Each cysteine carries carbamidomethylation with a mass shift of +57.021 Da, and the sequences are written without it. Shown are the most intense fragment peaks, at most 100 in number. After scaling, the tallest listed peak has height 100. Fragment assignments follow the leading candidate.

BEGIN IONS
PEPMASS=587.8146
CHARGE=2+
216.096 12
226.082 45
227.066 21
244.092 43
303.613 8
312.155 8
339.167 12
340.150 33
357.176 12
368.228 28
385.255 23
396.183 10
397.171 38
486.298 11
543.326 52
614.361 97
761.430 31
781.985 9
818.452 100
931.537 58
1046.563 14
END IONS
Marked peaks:
385.255,y3
486.298,y4
543.326,y5
614.361,y6
761.430,y7
818.452,y8
931.537,y9
1046.563,y10
244.092,b2
357.176,b3
368.228,y3-NH3
226.082,b2-H2O
227.066,b2-NH3
339.167,b3-H2O
340.150,b3-NH3
396.183,b4-H2O
397.171,b4-NH3
216.096,a2
Candidates: {"QDLGFAGTPIR": "high, 99%"}
Modifications: none; Formula: C52H83N15O16; Monoisotopic mass: 1173.6142 Da; Error: +0.4 ppm; Bond coverage: 8 of 10; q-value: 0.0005; Protein: GTPase Der (der, B1XLH8); Location: 421-431; Neutral mass: 1173.615 Da; Residues the ladder does not order: P9-R11

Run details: Species listed for the study: Synechococcus sp. and Picosynechococcus sp. PCC 7002. Protein cleavage by trypsin. Instrument = Q Exactive HF-X. Fragment m/z values are singly charged equivalents where a charge could be assigned, and as recorded otherwise.